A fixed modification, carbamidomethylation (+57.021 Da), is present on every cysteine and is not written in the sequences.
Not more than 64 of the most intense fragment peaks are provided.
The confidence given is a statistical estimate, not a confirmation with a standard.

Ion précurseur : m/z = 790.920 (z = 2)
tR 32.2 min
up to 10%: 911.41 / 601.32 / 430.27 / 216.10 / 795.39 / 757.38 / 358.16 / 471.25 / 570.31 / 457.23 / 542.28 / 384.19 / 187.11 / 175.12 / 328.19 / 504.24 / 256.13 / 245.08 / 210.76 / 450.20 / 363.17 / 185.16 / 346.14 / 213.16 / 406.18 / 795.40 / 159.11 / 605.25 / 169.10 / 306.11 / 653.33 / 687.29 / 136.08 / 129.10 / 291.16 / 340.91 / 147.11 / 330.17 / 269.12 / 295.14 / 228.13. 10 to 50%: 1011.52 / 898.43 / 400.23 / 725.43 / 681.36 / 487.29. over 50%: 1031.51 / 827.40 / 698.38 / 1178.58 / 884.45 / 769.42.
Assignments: 175.12: y1 +R; 400.23: y4 +PGA; 827.40: y8; 898.43: y9 +A; 1011.52: y10 +L; 213.16: b2 +LV; 328.19: b3 +D; 457.23: b4 +E; 570.31: b5 +I; 185.16: a2; 256.13: int. APS; 358.16: int. DEI; 384.19: int. APSQ; 471.25: int. DEIL
Assignment: LVDEILAPSQDPGAR
Confidence: 0.99
Formula: C68H113N19O24; Theoretical neutral mass: 1579.8206 Da; Backbone bonds with an ion: 8 of 14; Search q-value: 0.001; Protein match: AB hydrolase-1 domain-containing protein (CHLRE_16g664350v5, A0A2K3CTS7); Organism: Chlamydomonas reinhardtii

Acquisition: Sample organism: Chlamydomonas reinhardtii. Conditions of this sample: material: cells, membrane-enriched pellet; treatment: UV-B; time: 16 h; medium: High Salt Medium. The protease here was trypsin. Tandem mass spectra were obtained on Q Exactive HF.